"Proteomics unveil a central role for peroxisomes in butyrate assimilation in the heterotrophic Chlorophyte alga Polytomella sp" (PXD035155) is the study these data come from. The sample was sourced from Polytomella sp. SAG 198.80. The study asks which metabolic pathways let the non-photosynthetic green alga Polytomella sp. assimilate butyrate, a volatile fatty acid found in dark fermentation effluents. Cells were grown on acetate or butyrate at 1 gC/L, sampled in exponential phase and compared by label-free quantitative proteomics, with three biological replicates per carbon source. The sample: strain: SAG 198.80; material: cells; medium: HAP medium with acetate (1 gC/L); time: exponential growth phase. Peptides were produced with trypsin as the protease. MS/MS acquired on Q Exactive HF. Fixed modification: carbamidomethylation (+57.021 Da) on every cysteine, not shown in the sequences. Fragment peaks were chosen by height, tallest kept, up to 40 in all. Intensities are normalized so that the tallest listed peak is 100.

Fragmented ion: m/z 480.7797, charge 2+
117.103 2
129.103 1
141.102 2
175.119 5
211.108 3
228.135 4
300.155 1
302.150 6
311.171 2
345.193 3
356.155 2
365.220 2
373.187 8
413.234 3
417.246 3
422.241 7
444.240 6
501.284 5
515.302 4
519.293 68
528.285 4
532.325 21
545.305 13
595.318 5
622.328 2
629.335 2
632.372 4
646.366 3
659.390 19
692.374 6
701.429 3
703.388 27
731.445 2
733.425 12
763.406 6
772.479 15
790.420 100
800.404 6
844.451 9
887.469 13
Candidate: VQTIPGFAK
Conf.: 0.99
Modifications: none
Elemental formula: C45H73N11O12
Error: +0.9 ppm
Share of listed intensity explained: 31%
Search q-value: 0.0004
Neutral mass: 959.545 Da
Labelled peaks: y1-H2O at 129.103, b2-NH3 at 211.108, b2 at 228.135, internal PGF at 302.150, b3-H2O at 311.171, y3 at 365.220, internal PGFA at 373.187, y4 at 422.241, y5 at 519.293, y6 at 632.372, y7 at 733.425, y8-NH3 at 844.451